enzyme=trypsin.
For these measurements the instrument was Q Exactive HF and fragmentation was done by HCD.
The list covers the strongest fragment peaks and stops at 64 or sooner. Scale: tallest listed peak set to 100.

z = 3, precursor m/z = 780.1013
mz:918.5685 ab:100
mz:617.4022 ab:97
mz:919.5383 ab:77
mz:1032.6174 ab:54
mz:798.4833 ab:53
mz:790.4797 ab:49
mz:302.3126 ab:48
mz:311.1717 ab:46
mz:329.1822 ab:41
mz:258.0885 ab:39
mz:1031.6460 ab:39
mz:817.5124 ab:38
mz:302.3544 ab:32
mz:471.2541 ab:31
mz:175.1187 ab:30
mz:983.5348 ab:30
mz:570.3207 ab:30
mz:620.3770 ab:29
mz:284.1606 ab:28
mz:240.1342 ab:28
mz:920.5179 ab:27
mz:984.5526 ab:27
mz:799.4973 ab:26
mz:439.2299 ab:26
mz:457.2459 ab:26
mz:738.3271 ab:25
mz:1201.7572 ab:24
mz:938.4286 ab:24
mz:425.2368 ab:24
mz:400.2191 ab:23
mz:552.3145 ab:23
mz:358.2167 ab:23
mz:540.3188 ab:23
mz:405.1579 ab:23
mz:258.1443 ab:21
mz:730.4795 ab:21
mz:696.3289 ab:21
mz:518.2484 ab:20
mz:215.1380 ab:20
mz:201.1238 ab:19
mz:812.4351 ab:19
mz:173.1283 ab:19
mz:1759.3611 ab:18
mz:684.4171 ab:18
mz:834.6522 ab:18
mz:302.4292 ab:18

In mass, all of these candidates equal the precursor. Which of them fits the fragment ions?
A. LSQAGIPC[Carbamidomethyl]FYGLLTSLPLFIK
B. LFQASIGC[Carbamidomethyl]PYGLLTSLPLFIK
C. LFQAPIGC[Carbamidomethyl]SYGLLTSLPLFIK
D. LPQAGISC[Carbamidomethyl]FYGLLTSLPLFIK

(A)
The matched b and y ions number 11 for A, 6 for B, 6 for C and 6 for D.

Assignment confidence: 99%
Assigned peaks: 173.1283 = a2, 201.1238 = b2, 215.1380 = LT internal, 258.0885 = PC[Carbamidomethyl] internal, 311.1717 = b3-H2O, 329.1822 = b3, 400.2191 = b4, 405.1579 = PC[Carbamidomethyl]F internal, 439.2299 = b5-H2O, 457.2459 = b5, 552.3145 = b6-H2O, 570.3207 = b6, 617.4022 = y5, 730.4795 = y6, 738.3271 = PC[Carbamidomethyl]FYGL internal, 799.4973 = y7-H2O, 817.5124 = y7, 918.5685 = y8, 1031.6460 = y9, 1201.7572 = y11